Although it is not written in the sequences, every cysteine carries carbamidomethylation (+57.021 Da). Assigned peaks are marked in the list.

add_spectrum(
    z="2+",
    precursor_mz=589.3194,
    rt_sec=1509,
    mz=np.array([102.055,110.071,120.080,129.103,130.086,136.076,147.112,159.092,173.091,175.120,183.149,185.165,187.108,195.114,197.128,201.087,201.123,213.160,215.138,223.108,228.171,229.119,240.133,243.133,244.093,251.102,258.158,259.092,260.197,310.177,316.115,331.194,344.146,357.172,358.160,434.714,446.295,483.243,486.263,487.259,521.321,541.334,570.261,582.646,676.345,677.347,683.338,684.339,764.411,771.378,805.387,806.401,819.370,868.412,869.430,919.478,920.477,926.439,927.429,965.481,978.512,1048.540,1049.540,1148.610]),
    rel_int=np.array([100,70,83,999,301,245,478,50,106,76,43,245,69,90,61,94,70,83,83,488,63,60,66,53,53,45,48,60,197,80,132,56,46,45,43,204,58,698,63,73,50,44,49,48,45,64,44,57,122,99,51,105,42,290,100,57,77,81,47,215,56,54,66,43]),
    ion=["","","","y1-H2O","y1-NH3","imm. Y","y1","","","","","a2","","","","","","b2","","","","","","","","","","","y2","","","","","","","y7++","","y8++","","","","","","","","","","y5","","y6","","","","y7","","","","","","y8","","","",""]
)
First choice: VIPPSTYCLK (0.99)
Molecular formula: C54H88N12O15S | Calculated mass: 1176.6213 Da | Explained intensity: 52% | Bonds covered: 6 of 9 | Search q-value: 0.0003

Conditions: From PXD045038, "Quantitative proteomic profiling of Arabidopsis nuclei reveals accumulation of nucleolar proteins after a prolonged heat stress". This sample is of Arabidopsis thaliana origin. The study asks how heat stress changes the nuclear proteome of Arabidopsis seedlings. Nuclei were isolated from 15-day-old Col-0 seedlings at 22 °C, after 37 °C for 4 h or 24 h, and after 24 h recovery at 22 °C, with three biological replicates each, and analysed by label-free quantification. Sample conditions: strain: Col-0; material: seedling nuclei; time: 15-day-old seedlings; medium: MS medium with 1% sucrose; extract: nuclear protein extract. Peptides were generated by digestion with trypsin. Recorded on Q Exactive Plus.